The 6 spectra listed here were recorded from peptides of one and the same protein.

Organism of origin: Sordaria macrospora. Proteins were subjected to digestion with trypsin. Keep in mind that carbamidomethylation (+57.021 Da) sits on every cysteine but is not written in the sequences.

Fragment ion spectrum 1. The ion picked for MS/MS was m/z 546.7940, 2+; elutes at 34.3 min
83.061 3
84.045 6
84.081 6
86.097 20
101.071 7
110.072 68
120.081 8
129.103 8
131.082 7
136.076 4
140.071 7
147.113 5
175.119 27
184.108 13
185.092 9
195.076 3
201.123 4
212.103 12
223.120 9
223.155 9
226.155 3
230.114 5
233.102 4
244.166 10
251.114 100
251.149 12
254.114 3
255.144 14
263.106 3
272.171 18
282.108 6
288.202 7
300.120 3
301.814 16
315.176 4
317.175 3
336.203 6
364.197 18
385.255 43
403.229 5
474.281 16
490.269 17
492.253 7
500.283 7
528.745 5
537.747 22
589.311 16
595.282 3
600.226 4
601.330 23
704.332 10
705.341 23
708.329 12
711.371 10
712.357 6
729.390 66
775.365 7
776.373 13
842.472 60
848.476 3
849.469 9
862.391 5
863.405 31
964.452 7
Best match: [Acetyl]-AHLQTDIPR (confidence 99%)
Fragment matches:
b2: 251.114
Imm-H: 110.072
y6: 729.390
y7: 842.472
y3: 385.255
y1: 175.119
y5: 601.330
Imm-L/I: 86.097
y2: 272.171
b3: 364.197
y8++: 490.269
y2-NH3: 255.144
b6: 708.329
internal HL: 251.149
internal QT-H2O: 212.103
y6-H2O: 711.371
internal HL-CO: 223.155
a2: 223.120
Imm-Q: 101.071
b4: 492.253
y4: 500.283
Imm-Q-NH3: 84.045
a3: 336.203
y6-NH3: 712.357
internal QT: 230.114
b2-H2O: 233.102

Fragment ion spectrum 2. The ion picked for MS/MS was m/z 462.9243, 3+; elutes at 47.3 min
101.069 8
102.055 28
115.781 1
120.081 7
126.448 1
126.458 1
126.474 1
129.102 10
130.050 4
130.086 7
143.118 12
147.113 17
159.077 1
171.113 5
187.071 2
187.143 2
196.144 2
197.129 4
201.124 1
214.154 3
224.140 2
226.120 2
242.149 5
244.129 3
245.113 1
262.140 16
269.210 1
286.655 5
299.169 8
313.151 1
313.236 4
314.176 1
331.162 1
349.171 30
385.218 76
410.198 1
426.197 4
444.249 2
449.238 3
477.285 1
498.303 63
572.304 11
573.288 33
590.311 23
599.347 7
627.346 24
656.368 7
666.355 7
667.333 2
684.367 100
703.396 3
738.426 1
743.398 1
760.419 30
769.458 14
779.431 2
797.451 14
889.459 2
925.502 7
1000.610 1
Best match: RIDIEGLQLSDK (confidence 99%)
Fragment matches:
b6: 684.367
b3: 385.218
b4: 498.303
y5-NH3: 573.288
y3: 349.171
y7: 760.419
Imm-E: 102.055
b5: 627.346
y5: 590.311
y1: 147.113
y2: 262.140
b7: 797.451
a7: 769.458
internal GL-CO: 143.118
y5-H2O: 572.304
y1-H2O: 129.102
internal GLQ: 299.169
a6: 656.368
b6-H2O: 666.355
b8: 925.502
a5: 599.347
y1-NH3: 130.086
internal LQ: 242.149
internal GL: 171.113
y5-H2O++: 286.655
internal LQ-CO: 214.154
y6: 703.396
y2-H2O: 244.129
y8: 889.459
internal EG: 187.071
y4-H2O: 444.249
b7-H2O: 779.431
b6-NH3: 667.333
internal LS: 201.124
b5++: 314.176
internal EG-CO: 159.077
y7-NH3: 743.398
y2-NH3: 245.113
y3-H2O: 331.162

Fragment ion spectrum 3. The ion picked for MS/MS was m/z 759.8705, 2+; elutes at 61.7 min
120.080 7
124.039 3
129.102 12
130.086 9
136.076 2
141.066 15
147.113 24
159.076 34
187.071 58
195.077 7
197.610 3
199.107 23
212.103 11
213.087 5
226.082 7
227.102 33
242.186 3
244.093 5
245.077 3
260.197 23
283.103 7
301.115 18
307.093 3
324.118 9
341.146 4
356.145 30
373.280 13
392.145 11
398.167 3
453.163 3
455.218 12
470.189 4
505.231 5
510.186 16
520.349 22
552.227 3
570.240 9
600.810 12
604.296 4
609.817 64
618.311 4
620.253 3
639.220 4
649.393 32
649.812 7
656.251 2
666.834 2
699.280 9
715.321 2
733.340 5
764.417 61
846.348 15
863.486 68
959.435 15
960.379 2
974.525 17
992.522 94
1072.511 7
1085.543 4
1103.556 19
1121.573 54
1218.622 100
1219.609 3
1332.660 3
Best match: GENPEEVDEFLLK (confidence 99%)
Fragment matches:
y10: 1218.622
y8: 992.522
y7: 863.486
y10++: 609.817
y6: 764.417
b2: 187.071
y9: 1121.573
a2: 159.076
internal PE: 227.102
y5: 649.393
internal PEE: 356.145
y1: 147.113
y2: 260.197
internal PE-CO: 199.107
y4: 520.349
y9-H2O: 1103.556
b3: 301.115
y8-H2O: 974.525
b5-NH3: 510.186
y3: 373.280
y1-H2O: 129.102
y10-H2O++: 600.810
internal DEF: 392.145
internal NP: 212.103
internal PEEVD: 570.240
y1-NH3: 130.086
internal PEEVDE: 699.280
internal EN-H2O: 226.082
b3-H2O: 283.103
Imm-F: 120.080
internal DEFL: 505.231
internal EN: 244.093
internal ENP: 341.146
internal ENPE: 470.189
b6-NH3: 639.220
y11: 1332.660
internal DE: 245.077
b4: 398.167
y2-H2O: 242.186
b6: 656.251
y11++: 666.834

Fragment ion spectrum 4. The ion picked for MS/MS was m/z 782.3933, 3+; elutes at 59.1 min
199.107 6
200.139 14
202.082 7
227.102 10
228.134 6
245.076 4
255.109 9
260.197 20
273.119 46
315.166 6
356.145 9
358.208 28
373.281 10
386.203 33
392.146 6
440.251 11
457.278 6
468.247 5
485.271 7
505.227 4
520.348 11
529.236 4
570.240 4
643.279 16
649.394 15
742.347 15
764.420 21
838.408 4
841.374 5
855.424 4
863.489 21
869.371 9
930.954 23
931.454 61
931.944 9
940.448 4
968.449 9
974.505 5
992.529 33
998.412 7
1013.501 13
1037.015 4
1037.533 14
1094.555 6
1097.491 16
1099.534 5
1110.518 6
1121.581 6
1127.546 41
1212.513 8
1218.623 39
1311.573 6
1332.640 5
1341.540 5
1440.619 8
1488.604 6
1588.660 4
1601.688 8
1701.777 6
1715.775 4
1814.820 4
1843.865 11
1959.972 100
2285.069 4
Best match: ASNLVGERGENPEEVDEFLLK (confidence 99%)
Fragment matches:
y17: 1959.972
b3: 273.119
b11: 1127.546
y10: 1218.623
b4: 386.203
y8: 992.529
a4: 358.208
y16++: 930.954
y6: 764.420
y7: 863.489
y2: 260.197
y5: 649.394
internal NL-CO: 200.139
b10: 1013.501
y16-NH3: 1843.865
y4: 520.348
y3: 373.281
internal PE: 227.102
b3-H2O: 255.109
internal PEE: 356.145
internal SN: 202.082
b5: 485.271
internal DEF: 392.146
internal PE-CO: 199.107
y9: 1121.581
a5: 457.278
internal SNL: 315.166
b11-NH3: 1110.518
internal NL: 228.134
b5-NH3: 468.247
y18++: 1037.015
internal DE: 245.076
internal DEFL: 505.227
internal PEEVD: 570.240

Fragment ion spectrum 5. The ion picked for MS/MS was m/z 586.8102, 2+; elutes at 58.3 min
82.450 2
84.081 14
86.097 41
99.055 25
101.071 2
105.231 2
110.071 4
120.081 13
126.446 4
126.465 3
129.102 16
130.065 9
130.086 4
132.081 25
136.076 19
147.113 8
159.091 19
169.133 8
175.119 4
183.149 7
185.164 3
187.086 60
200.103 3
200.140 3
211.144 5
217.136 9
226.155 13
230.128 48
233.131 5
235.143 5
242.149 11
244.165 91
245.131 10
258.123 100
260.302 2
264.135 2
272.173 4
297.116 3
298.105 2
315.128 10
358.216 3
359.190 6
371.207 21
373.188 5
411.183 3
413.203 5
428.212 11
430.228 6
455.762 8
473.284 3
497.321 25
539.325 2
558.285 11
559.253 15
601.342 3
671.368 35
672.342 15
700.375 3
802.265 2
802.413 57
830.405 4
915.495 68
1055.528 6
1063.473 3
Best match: AWLMLQADPK (confidence 99%)
Fragment matches:
b2: 258.123
y2: 244.165
y8: 915.495
y7: 802.413
a2: 230.128
Imm-L/I: 86.097
y6: 671.368
b3: 371.207
Imm-W: 159.091
y1-H2O: 129.102
Imm-K-NH3: 84.081
y2-H2O: 226.155
internal LQ: 242.149
y5: 558.285
internal LQAD: 428.212
internal LM: 245.131
internal QAD: 315.128
internal LM-CO: 217.136
y1: 147.113
y3: 359.190
y4: 430.228
internal MLQ: 373.188
y4-NH3: 413.203
y1-NH3: 130.086
internal LML: 358.216
internal QA: 200.103
Imm-Q: 101.071

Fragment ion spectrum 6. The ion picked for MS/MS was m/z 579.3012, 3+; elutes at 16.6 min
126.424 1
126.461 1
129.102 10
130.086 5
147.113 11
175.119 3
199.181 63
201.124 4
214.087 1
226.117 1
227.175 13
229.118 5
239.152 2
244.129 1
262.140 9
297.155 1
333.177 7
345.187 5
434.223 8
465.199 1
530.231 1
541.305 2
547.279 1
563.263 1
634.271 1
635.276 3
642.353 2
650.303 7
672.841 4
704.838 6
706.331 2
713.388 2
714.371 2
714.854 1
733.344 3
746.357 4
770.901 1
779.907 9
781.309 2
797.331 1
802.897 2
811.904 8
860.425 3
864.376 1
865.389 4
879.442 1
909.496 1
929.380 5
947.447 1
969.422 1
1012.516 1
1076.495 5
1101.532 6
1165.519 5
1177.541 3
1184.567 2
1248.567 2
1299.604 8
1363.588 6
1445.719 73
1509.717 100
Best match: IITSRPVTAM[Oxidation]SETADK (confidence 99%)
Fragment matches:
y14: 1509.717
y14-CH4SO: 1445.719
a2: 199.181
b2: 227.175
y1: 147.113
y1-H2O: 129.102
y15-CH4SO++: 779.907
y2: 262.140
y4: 434.223
y15++: 811.904
y3: 333.177
y6: 650.303
y13++: 704.838
internal TSR: 345.187
y1-NH3: 130.086
internal VT: 201.124
y14-H2O++: 746.357
y13-CH4SO++: 672.841
y15-H2O++: 802.897
y2-H2O: 244.129
y7: 797.331
y9: 969.422
y5: 563.263

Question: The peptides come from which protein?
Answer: Amine oxidase domain-containing protein (SMACR_03182, A0A8S9A187).

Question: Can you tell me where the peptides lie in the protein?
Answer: AHLQTDIPR (2-10), AWLMLQADPK (242-251), IITSRPVTAMSETADK (326-341), RIDIEGLQLSDK (375-386), ASNLVGERGENPEEVDEFLLK (595-615), GENPEEVDEFLLK (603-615).

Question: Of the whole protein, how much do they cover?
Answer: Of 659 residues, they cover 68 (10%).